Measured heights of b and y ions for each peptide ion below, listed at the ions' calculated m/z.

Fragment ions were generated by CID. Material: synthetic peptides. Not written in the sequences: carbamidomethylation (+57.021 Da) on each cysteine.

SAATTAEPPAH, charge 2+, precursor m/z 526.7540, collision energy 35
159.076, 0.013 "b2"
227.114, 0.427 "y2"
230.114, 0.040 "b3"
324.167, 0.013 "y3"
331.161, 0.107 "b4"
412.201, 0.067 "y8++"
421.219, 0.973 "y4"
432.209, 0.160 "b5"
447.719, 0.213 "y9++"
483.238, 0.067 "y10++"
503.246, 0.253 "b6"
550.262, 0.347 "y5"
621.299, 0.427 "y6"
632.289, 0.573 "b7"
722.347, 0.280 "y7"
729.341, 0.027 "b8"
823.394, 0.160 "y8"
826.394, 1.000 "b9"
894.432, 0.067 "y9"

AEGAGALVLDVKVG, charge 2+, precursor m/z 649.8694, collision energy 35
201.087, 0.020 "b2"
258.108, 0.030 "b3"
303.203, 0.240 "y3"
329.146, 0.040 "b4"
386.167, 0.010 "b5"
402.271, 0.160 "y4"
457.204, 0.100 "b6"
517.298, 0.310 "y5"
549.830, 0.030 "y12++"
562.819, 0.290 "b12++"
570.288, 0.220 "b7"
612.353, 1.000 "b13++"
614.351, 0.050 "y13++"
630.382, 0.460 "y6"
669.357, 0.260 "b8"
729.451, 0.360 "y7"
782.441, 0.270 "b9"
842.535, 0.250 "y8"
897.468, 0.230 "b10"
913.572, 0.050 "y9"
970.593, 0.180 "y10"
996.536, 0.620 "b11"
1041.630, 0.020 "y11"
1098.652, 0.110 "y12"
1124.631, 0.420 "b12"

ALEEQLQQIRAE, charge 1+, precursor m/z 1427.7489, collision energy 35
443.214, 0.010 "b4"
488.283, 0.020 "y4"
571.272, 0.050 "b5"
616.341, 0.020 "y5"
684.356, 0.090 "b6"
744.400, 0.040 "y6"
812.415, 0.080 "b7"
857.484, 0.090 "y7"
940.473, 0.120 "b8"
985.543, 0.730 "y8"
1053.557, 0.100 "b9"
1114.585, 1.000 "y9"
1209.659, 0.670 "b10"
1243.628, 0.080 "y10"
1280.696, 0.370 "b11"
1356.712, 0.050 "y11"

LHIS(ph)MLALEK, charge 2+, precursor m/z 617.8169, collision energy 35
251.150, 0.870 "b2"
276.155, 0.150 "y2"
287.184, 0.040 "y5++"
331.640, 0.020 "b5++"
364.234, 0.410 "b3"
389.239, 0.200 "y3"
436.203, 0.010 "y7++"
460.277, 0.320 "y4"
480.243, 0.010 "b8++"
492.745, 0.020 "y8++"
531.233, 0.080 "b4"
544.764, 0.070 "b9++"
561.275, 1.000 "y9++"
573.361, 0.190 "y5"
662.273, 0.060 "b5"
704.401, 0.190 "y6"
775.357, 0.190 "b6"
846.394, 0.190 "b7"
871.399, 0.390 "y7"
959.478, 0.150 "b8"
984.484, 0.610 "y8"
1088.521, 0.160 "b9"

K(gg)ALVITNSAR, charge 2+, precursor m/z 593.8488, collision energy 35
175.119, 0.010 "y1"
246.156, 0.020 "y2"
314.182, 0.320 "b2"
333.188, 0.050 "y3"
427.266, 0.690 "b3"
447.231, 0.120 "y4"
526.335, 0.670 "b4"
548.279, 0.530 "y5"
639.419, 0.300 "b5"
661.363, 1.000 "y6"
740.466, 0.070 "b6"
760.431, 0.930 "y7"
854.509, 0.030 "b7"
873.515, 0.970 "y8"
941.541, 0.020 "b8"
944.552, 0.080 "y9"
1012.579, 0.030 "b9"

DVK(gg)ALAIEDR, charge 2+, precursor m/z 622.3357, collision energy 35
290.146, 0.090 "y2"
419.188, 0.310 "y3"
457.241, 0.360 "b3"
515.288, 1.000 "y8++"
528.278, 0.120 "b4"
532.273, 0.280 "y4"
564.822, 0.110 "y9++"
603.310, 0.450 "y5"
641.362, 0.140 "b5"
712.399, 0.110 "b6"
716.394, 0.390 "y6"
787.431, 0.700 "y7"
825.483, 0.160 "b7"
954.525, 0.050 "b8"
1029.569, 0.060 "y8"
1069.552, 0.030 "b9"

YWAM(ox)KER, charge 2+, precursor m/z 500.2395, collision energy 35
175.119, 0.120 "y1"
304.162, 0.090 "y2"
325.668, 0.060 "y5++"
350.150, 0.350 "b2"
418.708, 0.300 "y6++"
421.187, 0.060 "b3"
432.257, 0.100 "y3"
568.222, 0.040 "b4"
579.292, 0.140 "y4"
650.329, 1.000 "y5"
696.317, 0.020 "b5"
825.360, 0.180 "b6"
836.408, 0.030 "y6"

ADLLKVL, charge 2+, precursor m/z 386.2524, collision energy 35
132.102, 0.120 "y1"
187.071, 0.350 "b2"
231.170, 0.060 "y2"
271.171, 0.010 "b5++"
293.220, 0.260 "y5++"
300.155, 0.280 "b3"
320.705, 0.020 "b6++"
350.734, 0.020 "y6++"
359.265, 0.400 "y3"
413.239, 0.140 "b4"
472.349, 0.640 "y4"
541.334, 0.050 "b5"
585.433, 1.000 "y5"
640.403, 0.310 "b6"
700.460, 0.060 "y6"

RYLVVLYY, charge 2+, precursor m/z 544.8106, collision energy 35
182.081, 0.190 "y1"
345.145, 0.330 "y2"
372.742, 0.060 "b6++"
454.274, 1.000 "b7++"
458.229, 0.170 "y3"
532.324, 0.070 "b4"
557.297, 0.040 "y4"
631.393, 0.210 "b5"
744.477, 0.500 "b6"
907.540, 0.560 "b7"

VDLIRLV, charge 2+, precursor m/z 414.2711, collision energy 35
215.103, 0.460 "b2"
231.170, 0.040 "y2"
299.190, 0.010 "b5++"
307.223, 0.150 "y5++"
328.187, 0.250 "b3"
355.732, 0.050 "b6++"
364.737, 0.020 "y6++"
387.271, 0.460 "y3"
441.271, 0.080 "b4"
500.355, 0.480 "y4"
597.372, 0.050 "b5"
613.440, 1.000 "y5"
710.456, 0.110 "b6"
728.466, 0.160 "y6"

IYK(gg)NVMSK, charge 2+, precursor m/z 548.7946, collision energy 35
234.145, 0.150 "y2"
277.155, 0.170 "b2"
365.185, 0.200 "y3"
410.721, 0.190 "y6++"
432.226, 0.020 "b6++"
464.254, 0.090 "y4"
475.742, 0.030 "b7++"
492.253, 0.970 "y7++"
519.293, 0.330 "b3"
578.297, 0.430 "y5"
633.336, 0.020 "b4"
732.404, 0.120 "b5"
820.435, 1.000 "y6"
863.444, 0.190 "b6"
950.476, 0.110 "b7"
983.498, 0.140 "y7"

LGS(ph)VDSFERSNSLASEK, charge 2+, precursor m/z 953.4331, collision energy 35
276.155, 0.020 "y2"
338.111, 0.020 "b3"
363.187, 0.170 "y3"
418.211, 0.050 "y8++"
434.225, 0.190 "y4"
437.180, 0.040 "b4"
496.262, 0.030 "y9++"
547.309, 0.140 "y5"
552.207, 0.160 "b5"
560.783, 0.330 "y10++"
579.745, 0.170 "b10++"
634.341, 0.140 "y6"
636.766, 0.070 "b11++"
639.239, 0.020 "b6"
677.833, 1.000 "y12++"
735.347, 0.540 "y13++"
736.825, 0.050 "b13++"
748.384, 0.110 "y7"
772.343, 0.100 "b14++"
784.881, 0.800 "y14++"
786.307, 0.450 "b7"
815.859, 0.090 "b15++"
835.416, 0.140 "y8"
868.380, 0.560 "y15++"
880.380, 0.230 "b16++"
896.891, 0.170 "y16++"
915.350, 0.100 "b8"
991.517, 0.260 "y9"
1071.451, 0.130 "b9"
1120.559, 0.110 "y10"
1158.483, 0.070 "b10"
1267.628, 0.100 "y11"
1272.526, 0.110 "b11"
1354.660, 0.330 "y12"
1359.558, 0.020 "b12"
1469.687, 0.010 "y13"
1472.642, 0.050 "b13"
1543.679, 0.120 "b14"
1630.711, 0.020 "b15"
1759.753, 0.040 "b16"